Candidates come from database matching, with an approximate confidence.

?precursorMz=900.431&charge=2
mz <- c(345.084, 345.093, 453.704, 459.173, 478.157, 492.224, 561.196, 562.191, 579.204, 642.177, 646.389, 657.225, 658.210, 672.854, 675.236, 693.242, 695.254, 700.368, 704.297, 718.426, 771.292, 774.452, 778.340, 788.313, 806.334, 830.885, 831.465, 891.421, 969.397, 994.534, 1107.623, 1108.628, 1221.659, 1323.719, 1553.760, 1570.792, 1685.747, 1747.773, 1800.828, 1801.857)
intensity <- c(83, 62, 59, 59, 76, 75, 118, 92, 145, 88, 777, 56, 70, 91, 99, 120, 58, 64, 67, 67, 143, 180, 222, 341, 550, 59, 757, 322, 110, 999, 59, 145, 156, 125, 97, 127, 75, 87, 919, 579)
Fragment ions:
b4: 478.157
b5-18: 561.196
b5: 579.204
y6: 646.389
b6-18: 675.236
b6: 693.242
y8: 774.452
a7: 778.340
b7-18: 788.313
b7: 806.334
y9: 831.465
prec-18^2: 891.421
b8: 969.397
y10: 994.534
y11: 1107.623
y12: 1221.659
y15-17: 1553.760
y15: 1570.792
Candidate sequences: {"NDM[Oxidation]TTNIYGGAPAFIAK": 0.99}
PTMs: oxidation on M3 | Formula: C79H122N20O26S | Backbone bonds with an ion: 8 of 16 | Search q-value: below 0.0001 | Source protein: Complement component C7 (c7a, A0A6P6P9D4) | Protein positions: 420-436 | Precursor neutral mass: 1798.847 Da

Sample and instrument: Digested with trypsin. The measurements were made on timsTOF Pro.